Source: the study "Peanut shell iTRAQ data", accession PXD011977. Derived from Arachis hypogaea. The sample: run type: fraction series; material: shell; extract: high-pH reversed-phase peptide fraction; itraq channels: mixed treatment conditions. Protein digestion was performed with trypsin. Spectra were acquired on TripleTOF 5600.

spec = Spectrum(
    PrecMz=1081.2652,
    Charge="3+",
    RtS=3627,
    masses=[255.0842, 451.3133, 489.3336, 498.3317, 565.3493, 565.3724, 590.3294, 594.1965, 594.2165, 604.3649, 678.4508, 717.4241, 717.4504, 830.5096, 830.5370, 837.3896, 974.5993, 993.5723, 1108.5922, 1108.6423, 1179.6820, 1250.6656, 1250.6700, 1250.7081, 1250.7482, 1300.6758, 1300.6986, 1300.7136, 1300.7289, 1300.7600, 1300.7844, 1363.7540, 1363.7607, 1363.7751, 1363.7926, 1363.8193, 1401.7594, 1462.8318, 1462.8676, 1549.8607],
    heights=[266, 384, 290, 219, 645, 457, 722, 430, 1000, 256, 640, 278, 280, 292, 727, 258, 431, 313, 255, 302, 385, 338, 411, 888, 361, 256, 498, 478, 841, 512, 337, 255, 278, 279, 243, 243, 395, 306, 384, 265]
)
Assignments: 451.3133 -> y1+; 489.3336 -> b2+; 565.3724 -> y3+; 604.3649 -> b3+; 678.4508 -> y4+; 717.4504 -> b4+; 830.5370 -> b5+; 974.5993 -> y7+; 1250.7081 -> b9+; 1300.7136 -> y10+; 1363.7751 -> b10+; 1401.7594 -> y11+; 1462.8318 -> b11+; 1549.8607 -> b12+
Putative peptide: (itraq8)-AIDLLYDAALVSSGFTPDNPAQLGGK(itraq8)
P(correct): 99%
Chemical formula: C132[13C]14H233N35[15N]2O45
Precursor error: +7.6 ppm
Matched intensity: 37%
Bonds covered: 14 of 25
Observed mass: 3240.774 Da
Stretches of unproven order: A1-I2, Y6-A9, S13-F15, P17-N19, P20-Q22